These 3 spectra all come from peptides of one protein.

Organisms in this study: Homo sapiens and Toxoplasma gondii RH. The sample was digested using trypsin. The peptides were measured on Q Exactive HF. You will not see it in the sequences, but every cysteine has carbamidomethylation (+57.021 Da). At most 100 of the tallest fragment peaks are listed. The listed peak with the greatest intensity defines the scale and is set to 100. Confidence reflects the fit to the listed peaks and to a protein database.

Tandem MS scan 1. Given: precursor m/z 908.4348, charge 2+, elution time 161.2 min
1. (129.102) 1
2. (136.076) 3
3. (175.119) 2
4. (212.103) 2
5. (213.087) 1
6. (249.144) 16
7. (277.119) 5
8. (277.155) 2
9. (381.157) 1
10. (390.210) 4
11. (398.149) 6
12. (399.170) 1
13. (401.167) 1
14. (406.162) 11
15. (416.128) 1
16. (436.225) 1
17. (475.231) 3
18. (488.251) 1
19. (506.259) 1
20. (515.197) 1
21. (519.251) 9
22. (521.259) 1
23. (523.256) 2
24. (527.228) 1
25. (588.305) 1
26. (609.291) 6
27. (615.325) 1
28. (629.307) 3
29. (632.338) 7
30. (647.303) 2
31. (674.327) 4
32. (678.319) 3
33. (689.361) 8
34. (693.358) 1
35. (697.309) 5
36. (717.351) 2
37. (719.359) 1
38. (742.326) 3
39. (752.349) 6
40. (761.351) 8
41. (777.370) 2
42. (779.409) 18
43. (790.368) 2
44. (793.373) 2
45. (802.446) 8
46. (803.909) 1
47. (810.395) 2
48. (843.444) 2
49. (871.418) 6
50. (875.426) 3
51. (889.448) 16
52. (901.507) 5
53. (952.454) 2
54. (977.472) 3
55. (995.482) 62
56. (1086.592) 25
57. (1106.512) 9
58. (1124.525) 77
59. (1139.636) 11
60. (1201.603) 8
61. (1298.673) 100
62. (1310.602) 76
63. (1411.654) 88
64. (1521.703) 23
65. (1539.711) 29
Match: YIQTWESEFIESQR 99%
What each peak is: 175.119 -> y1 +R, 390.210 -> y3 +SQ, 519.251 -> y4 +E, 632.338 -> y5 +I, 779.409 -> y6 +F, 995.482 -> y8 +SE, 1124.525 -> y9 +E, 1310.602 -> y10 +W, 1411.654 -> y11 +T, 1539.711 -> y12 +Q, 277.155 -> b2 +YI, 506.259 -> b4 +QT, 977.472 -> y8-H2O, 1106.512 -> y9-H2O, 1521.703 -> y12-H2O, 761.351 -> y12-H2O^2+, 488.251 -> b4-H2O, 674.327 -> b5-H2O, 277.119 -> int. EF, 136.076 -> Imm-Y

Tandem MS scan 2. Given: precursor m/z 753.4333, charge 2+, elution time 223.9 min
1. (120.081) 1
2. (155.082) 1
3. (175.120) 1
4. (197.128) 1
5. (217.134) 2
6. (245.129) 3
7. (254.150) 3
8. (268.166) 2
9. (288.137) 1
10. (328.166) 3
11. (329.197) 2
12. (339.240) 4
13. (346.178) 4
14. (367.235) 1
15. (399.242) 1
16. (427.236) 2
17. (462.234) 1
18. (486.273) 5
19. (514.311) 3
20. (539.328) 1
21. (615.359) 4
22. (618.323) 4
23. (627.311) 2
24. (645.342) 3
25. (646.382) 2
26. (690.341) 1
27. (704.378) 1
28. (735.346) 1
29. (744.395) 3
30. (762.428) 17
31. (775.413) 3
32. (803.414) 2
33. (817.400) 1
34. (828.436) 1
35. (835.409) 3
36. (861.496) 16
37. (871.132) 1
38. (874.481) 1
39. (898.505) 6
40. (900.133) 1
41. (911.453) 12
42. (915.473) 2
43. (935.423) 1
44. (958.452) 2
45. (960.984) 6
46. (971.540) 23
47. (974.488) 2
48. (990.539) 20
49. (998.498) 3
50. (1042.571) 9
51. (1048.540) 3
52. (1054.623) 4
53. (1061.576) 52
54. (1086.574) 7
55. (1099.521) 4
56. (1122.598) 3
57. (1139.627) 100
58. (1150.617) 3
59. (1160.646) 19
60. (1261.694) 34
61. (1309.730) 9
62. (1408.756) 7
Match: VPGLPAPVENMILR 99%
What each peak is: 175.120 -> y1 +R, 775.413 -> y6, 874.481 -> y7 +V, 971.540 -> y8 +P, 486.273 -> y8^2+, 1042.571 -> y9 +A, 1139.627 -> y10 +P, 1309.730 -> y12 +GL, 197.128 -> b2 +VP, 254.150 -> b3 +G, 367.235 -> b4 +L, 1122.598 -> y10-NH3, 339.240 -> a4, 268.166 -> int. PGL

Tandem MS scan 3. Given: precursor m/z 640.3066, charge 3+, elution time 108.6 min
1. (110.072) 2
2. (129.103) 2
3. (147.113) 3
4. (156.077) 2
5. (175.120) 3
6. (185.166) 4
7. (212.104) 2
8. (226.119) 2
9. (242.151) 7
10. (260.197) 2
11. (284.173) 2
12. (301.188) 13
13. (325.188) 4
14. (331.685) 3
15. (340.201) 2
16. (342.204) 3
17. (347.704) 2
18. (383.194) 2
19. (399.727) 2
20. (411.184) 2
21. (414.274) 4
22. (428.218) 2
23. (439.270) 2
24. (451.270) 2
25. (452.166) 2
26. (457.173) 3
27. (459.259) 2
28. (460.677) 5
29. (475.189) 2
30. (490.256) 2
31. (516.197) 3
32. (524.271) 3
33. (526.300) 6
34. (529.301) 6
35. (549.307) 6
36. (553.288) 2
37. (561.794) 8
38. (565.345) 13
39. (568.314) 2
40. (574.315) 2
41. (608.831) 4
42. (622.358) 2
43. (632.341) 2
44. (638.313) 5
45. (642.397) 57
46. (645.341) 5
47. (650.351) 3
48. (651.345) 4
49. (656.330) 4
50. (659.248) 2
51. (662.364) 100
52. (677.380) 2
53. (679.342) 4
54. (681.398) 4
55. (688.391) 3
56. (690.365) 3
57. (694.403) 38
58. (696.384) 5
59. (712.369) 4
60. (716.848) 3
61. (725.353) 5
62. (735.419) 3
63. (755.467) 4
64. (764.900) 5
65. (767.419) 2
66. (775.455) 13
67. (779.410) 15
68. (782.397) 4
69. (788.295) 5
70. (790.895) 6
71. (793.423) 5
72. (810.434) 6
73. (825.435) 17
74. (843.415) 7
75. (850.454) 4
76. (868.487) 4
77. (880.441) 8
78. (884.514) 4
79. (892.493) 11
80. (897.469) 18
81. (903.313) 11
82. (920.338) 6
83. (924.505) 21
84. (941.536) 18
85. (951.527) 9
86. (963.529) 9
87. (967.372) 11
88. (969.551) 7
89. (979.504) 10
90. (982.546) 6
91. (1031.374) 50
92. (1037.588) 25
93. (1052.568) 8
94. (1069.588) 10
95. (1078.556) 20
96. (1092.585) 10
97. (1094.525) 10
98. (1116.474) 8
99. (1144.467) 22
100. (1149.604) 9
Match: SGM[Oxidation]THEEDQLIPNLYR 99%
What each peak is: 175.120 -> y1 +R, 451.270 -> y3 +LY, 662.364 -> y5 +PN, 331.685 -> y5^2+, 775.455 -> y6 +I, 659.248 -> b6, 788.295 -> b7 +E, 903.313 -> b8 +D, 452.166 -> b8^2+, 1031.374 -> b9 +Q, 516.197 -> b9^2+, 1144.467 -> b10 +L, 645.341 -> y5-NH3, 1116.474 -> a10, 325.188 -> int. IPN, 110.072 -> Imm-H
Probable co-eluting peptide: LQIVEMPLAHK [z=2] - 147.113 -> y1, 242.151 -> b2, 284.173 -> y2, 565.345 -> y5, 825.435 -> y7, 924.505 -> y8, 1037.588 -> y9

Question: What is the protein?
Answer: Pre-mRNA processing splicing factor PRP8 (BN1205_023800, B6KJP5, Toxoplasma gondii).